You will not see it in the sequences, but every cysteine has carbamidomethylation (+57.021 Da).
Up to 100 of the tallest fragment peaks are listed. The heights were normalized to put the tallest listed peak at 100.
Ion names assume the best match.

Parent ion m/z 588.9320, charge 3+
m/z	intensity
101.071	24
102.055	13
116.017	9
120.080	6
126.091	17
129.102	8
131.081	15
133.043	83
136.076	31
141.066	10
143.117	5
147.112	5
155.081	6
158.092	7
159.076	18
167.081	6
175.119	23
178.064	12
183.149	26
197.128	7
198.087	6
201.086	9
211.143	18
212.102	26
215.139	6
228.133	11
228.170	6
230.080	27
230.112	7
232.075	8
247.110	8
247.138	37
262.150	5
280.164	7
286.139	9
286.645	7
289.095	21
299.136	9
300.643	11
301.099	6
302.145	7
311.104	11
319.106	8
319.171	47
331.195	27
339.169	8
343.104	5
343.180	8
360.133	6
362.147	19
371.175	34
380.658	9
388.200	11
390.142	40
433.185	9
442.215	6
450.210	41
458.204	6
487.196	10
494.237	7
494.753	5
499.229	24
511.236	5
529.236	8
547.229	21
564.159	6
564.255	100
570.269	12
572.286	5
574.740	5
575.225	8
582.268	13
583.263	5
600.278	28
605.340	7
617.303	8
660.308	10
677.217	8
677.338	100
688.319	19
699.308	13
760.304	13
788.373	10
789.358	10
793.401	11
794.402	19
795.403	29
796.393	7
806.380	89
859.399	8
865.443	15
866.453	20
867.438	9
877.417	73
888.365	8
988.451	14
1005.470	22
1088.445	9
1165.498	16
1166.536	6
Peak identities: [(101.071, "Q immonium"), (102.055, "E immonium"), (131.081, "a2"), (133.043, "C(cam) immonium"), (141.066, "b2-H2O"), (158.092, "y1-NH3"), (159.076, "b2"), (175.119, "y1"), (183.149, "PL-CO internal"), (201.086, "AE internal"), (211.143, "PL internal"), (212.102, "b3-H2O"), (228.133, "LN internal"), (230.112, "b3"), (232.075, "AC internal"), (262.150, "y2"), (289.095, "CQ internal"), (301.099, "SAC-H2O internal"), (302.145, "y3-NH3"), (319.106, "SAC internal"), (319.171, "y3"), (339.169, "y6^2"), (360.133, "CQA internal"), (362.147, "a4"), (371.175, "CPL internal"), (390.142, "b4"), (433.185, "y4-NH3"), (442.215, "ACPL internal"), (450.210, "y4"), (487.196, "b5"), (494.237, "y9-H2O^2"), (499.229, "PLCQ internal"), (547.229, "y5-NH3"), (564.255, "y5"), (570.269, "PLCQA internal"), (572.286, "a6"), (574.740, "y10-NH3^2"), (582.268, "b6-H2O"), (583.263, "y10^2"), (600.278, "b6"), (660.308, "y6-NH3"), (677.338, "y6"), (688.319, "y12^2"), (699.308, "PLCQAE internal"), (760.304, "b7"), (788.373, "y7-H2O"), (789.358, "y7-NH3"), (806.380, "y7"), (859.399, "y8-H2O"), (877.417, "y8"), (888.365, "b8"), (988.451, "y9-NH3"), (1005.470, "y9"), (1088.445, "b10"), (1165.498, "y10")]
Candidates, best first:
* ASACPLCQAELNMGSR [99%]
Modifications: only the fixed ones | Chemical formula: C69H117N23O25S3 | Theoretical neutral mass: 1763.7753 Da | Precursor mass error: -0.6 ppm | Intensity explained: 71% | Bonds covered: 14 of 15 | Species: Mus musculus | Residues whose order the peaks leave open: A1-S2

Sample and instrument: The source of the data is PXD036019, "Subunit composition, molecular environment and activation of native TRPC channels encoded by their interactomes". The study covers Mus musculus and Rattus norvegicus. enzyme=trypsin.